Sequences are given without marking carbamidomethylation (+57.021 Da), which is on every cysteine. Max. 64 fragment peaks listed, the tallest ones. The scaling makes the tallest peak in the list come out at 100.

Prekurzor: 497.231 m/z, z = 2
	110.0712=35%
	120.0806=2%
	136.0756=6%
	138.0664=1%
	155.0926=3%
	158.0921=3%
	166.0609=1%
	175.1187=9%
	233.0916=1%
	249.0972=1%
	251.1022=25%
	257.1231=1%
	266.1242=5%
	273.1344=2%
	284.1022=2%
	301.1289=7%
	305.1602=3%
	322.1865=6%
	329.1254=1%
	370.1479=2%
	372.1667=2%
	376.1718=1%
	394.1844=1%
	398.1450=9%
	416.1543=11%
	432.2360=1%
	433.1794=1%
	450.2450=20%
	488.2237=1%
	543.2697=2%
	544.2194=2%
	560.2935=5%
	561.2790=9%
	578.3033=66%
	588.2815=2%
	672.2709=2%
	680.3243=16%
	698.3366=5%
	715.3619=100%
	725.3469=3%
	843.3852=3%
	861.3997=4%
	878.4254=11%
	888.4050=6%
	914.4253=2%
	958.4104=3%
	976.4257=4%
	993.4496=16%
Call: DYHQQFR - 0.99
Mods: none
Molecular formula: C44H60N14O13
Intensity explained: 86%
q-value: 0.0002
Neutral mass: 992.447 Da
Matched peaks: y1 175.1187, y2 322.1865, y3 450.2450, y4 578.3033, y5 715.3619, y6 878.4254, b3 416.1543, b4 544.2194, b5 672.2709, y1-NH3 158.0921, y2-NH3 305.1602, y3-H2O 432.2360, y4-H2O 560.2935, y4-NH3 561.2790, y5-NH3 698.3366, y6-NH3 861.3997, b3-H2O 398.1450, a2 251.1022, precursor-H2O++ 488.2237, precursor 993.4496, int(QQ) 257.1231, int(HQ) 266.1242, int(YH-CO) 273.1344, int(YH) 301.1289, int(HQQ) 394.1844, immonium H 110.0712, immonium F 120.0806, immonium Y 136.0756

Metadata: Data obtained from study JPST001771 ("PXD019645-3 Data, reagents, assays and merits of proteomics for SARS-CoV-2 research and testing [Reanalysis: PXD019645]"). Recorded for this sample: material: cells. Protein cleavage by trypsin. The measurements were made on Orbitrap Fusion Lumos.